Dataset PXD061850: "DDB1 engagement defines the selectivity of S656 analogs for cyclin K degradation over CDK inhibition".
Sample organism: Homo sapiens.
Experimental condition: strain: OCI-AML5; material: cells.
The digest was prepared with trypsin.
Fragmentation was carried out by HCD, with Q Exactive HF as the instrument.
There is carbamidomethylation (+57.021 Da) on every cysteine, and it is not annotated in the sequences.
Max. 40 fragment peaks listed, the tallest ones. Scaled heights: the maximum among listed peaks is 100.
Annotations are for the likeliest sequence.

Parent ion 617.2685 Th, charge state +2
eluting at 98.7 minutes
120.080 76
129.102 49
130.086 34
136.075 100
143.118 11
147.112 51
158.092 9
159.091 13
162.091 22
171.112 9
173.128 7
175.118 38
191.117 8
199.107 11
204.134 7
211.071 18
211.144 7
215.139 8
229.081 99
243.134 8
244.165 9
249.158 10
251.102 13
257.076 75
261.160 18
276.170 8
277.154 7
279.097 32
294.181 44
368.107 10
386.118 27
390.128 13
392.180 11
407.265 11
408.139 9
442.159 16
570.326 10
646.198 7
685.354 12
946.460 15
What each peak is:
ion	m/z
imm(F)	120.080
y1-H2O+	129.102
y1-NH3+	130.086
imm(Y)	136.075
y1+	147.112
a2+	229.081
internal YD-CO	251.102
b2+	257.076
internal LF	261.160
y2-H2O+	276.170
y2-NH3+	277.154
internal YD	279.097
y2+	294.181
b3-H2O+	368.107
b3+	386.118
internal DEY-H2O	390.128
internal DYL	392.180
y3+	407.265
internal DEY	408.139
internal YDY	442.159
y4+	570.326
b5-H2O+	646.198
y5+	685.354
Peptide: (+26)-DDEYDYLFK
Confidence in the match: probable
Alternative assignments: none
Modifications: an acetaldehyde adduct on the N-terminus | Monoisotopic mass: 1232.5237 Da | Share of listed intensity explained: 78% | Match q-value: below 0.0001 | Neutral mass: 1232.522 Da